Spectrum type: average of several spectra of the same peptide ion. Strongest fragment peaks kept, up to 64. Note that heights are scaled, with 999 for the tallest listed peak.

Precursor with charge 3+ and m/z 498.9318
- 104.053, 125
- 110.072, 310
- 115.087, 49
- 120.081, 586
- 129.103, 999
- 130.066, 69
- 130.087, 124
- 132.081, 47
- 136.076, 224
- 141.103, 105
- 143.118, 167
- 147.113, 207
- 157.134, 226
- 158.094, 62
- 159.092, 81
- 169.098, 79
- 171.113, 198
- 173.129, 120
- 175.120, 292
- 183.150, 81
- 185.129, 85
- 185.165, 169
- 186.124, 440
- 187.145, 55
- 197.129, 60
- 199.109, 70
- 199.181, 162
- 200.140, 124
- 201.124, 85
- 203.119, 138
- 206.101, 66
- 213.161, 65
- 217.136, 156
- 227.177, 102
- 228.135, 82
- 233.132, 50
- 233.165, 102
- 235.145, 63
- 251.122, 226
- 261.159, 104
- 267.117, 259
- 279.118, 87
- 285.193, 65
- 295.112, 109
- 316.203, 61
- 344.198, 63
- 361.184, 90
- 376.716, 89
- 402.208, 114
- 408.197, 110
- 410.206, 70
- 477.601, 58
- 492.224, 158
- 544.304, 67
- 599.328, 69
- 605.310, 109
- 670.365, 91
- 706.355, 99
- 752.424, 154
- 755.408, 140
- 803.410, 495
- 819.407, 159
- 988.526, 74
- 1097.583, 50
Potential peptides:
* M(+15.99)FIVGKPTIMGER - 99%
Modifications: oxidation on M1 | Elemental formula: C66H111N17O18S2 | Calculated mass: 1493.7734 Da | Cleavages seen: 9 of 12 | Protein's organism: Escherichia coli | Stretches of unproven order: M1-F2, G5-K6, G11-E12
Identified fragments: 104.053 [M immonium], 120.081 [F immonium], 158.094 [y_1-17], 175.120 [y_1], 267.117 [a_2], 285.193 [int(VGK)], 295.112 [b_2], 344.198 [b_3-64], 361.184 [y_3], 402.208 [y_7^2], 408.197 [b_3], 477.601 [precursor-64^3], 492.224 [y_4], 544.304 [y_10^2], 605.310 [y_5], 706.355 [y_6], 803.410 [y_7], 988.526 [y_9]

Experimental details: Sample: Escherichia coli. Fragmentation = HCD.